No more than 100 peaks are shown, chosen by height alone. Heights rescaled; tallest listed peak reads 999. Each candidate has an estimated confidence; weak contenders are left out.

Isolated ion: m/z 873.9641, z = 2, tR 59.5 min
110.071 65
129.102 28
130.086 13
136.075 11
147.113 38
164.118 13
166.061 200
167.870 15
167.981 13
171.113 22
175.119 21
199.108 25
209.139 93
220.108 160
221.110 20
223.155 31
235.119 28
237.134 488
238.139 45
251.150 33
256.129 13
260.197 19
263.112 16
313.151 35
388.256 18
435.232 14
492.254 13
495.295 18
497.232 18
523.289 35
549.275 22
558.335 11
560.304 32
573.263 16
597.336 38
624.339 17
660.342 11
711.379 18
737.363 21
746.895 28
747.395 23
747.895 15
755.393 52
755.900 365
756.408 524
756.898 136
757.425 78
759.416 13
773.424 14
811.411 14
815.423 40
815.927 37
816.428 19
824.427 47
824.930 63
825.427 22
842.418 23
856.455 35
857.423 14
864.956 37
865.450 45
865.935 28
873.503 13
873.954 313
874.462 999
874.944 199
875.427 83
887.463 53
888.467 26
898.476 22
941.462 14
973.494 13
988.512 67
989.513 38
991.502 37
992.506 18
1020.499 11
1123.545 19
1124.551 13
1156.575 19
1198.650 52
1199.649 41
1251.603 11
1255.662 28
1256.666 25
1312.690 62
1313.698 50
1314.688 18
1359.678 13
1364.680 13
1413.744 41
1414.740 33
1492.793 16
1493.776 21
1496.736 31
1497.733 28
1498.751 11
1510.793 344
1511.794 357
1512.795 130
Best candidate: VHPTGGPITMPVGDQIK
ID confidence: confident, 99%
Alternatives: none close
Molecular formula: C77H127N21O23S
Bond coverage: 13 of 16
Source protein: ATP synthase subunit beta (atpD, A0A414L9H7)
Location: 76-92
Protein's organism: Bacteroides intestinalis
Residues the ladder does not order: P7-I8, P11-V12, G13-D14
Interpreted peaks: 147.113 is y1, 260.197 is y2, 388.256 is y3, 560.304 is y5, 887.463 is y8, 988.512 is y9, 1198.650 is y11, 1255.662 is y12, 1312.690 is y13, 1413.744 is y14, 1510.793 is y15, 755.900 is y15^2, 824.427 is y16^2, 237.134 is b2, 435.232 is b4, 492.254 is b5, 549.275 is b6, 759.416 is b8, 991.502 is b10, 1359.678 is b14, 129.102 is y1-H2O, 130.086 is y1-NH3, 1492.793 is y15-H2O, 1493.776 is y15-NH3, 746.895 is y15-H2O^2, 815.423 is y16-H2O^2, 973.494 is b10-H2O, 209.139 is a2, 864.956 is precursor-H2O^2, 865.450 is precursor-NH3^2, 171.113 is int(PT-CO), 199.108 is int(PT), 235.119 is int(HP), 256.129 is int(PTG), 313.151 is int(PTGG), 497.232 is int(PVGDQ), 523.289 is int(PTGGPI), 110.071 is imm(H), 238.139 is b2 M+1, 747.395 is y15-H2O^2 M+1, 747.895 is y15-H2O^2 M+2, 756.408 is y15^2 M+1, 815.927 is y16-H2O^2 M+1, 816.428 is y16-H2O^2 M+2, 824.930 is y16^2 M+1, 825.427 is y16^2 M+2, 888.467 is y8 M+1, 989.513 is y9 M+1, 992.506 is b10 M+1, 1199.649 is y11 M+1, 1256.666 is y12 M+1, 1313.698 is y13 M+1, 1414.740 is y14 M+1, 1511.794 is y15 M+1, 1512.795 is y15 M+2

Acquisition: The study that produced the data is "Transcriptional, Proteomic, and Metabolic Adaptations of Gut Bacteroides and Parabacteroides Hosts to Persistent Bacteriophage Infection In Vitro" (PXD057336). Digestion was done with trypsin. Instrument used: Orbitrap Exploris 480. Fragmentation used: HCD.